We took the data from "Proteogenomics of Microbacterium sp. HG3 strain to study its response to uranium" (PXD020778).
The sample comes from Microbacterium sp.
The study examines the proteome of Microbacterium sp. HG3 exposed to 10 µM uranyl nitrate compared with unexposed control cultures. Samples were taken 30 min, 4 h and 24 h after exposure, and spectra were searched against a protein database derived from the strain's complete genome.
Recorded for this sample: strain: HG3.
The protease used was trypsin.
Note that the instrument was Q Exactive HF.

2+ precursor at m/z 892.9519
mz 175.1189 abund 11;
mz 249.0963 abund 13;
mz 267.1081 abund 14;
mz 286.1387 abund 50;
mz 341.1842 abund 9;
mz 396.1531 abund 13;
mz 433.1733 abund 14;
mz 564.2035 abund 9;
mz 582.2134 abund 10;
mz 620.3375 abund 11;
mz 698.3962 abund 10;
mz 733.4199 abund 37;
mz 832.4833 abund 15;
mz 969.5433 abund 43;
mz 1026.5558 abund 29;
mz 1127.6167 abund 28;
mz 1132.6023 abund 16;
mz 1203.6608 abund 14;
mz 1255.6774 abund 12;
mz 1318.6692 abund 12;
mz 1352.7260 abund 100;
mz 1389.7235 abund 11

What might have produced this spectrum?
IDGM[+15.9949]PGATGHVLSTSLGR
Confidence: 0.99

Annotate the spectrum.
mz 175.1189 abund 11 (y1);
mz 249.0963 abund 13 (n/a);
mz 267.1081 abund 14 (n/a);
mz 286.1387 abund 50 (b3);
mz 341.1842 abund 9 (n/a);
mz 396.1531 abund 13 (n/a);
mz 433.1733 abund 14 (b4);
mz 564.2035 abund 9 (n/a);
mz 582.2134 abund 10 (n/a);
mz 620.3375 abund 11 (y6);
mz 698.3962 abund 10 (n/a);
mz 733.4199 abund 37 (y7);
mz 832.4833 abund 15 (y8);
mz 969.5433 abund 43 (y9);
mz 1026.5558 abund 29 (y10);
mz 1127.6167 abund 28 (y11);
mz 1132.6023 abund 16 (n/a);
mz 1203.6608 abund 14 (n/a);
mz 1255.6774 abund 12 (y13);
mz 1318.6692 abund 12 (n/a);
mz 1352.7260 abund 100 (y14);
mz 1389.7235 abund 11 (n/a)

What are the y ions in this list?
y1, y6, y7, y8, y9, y10, y11, y13 and y14.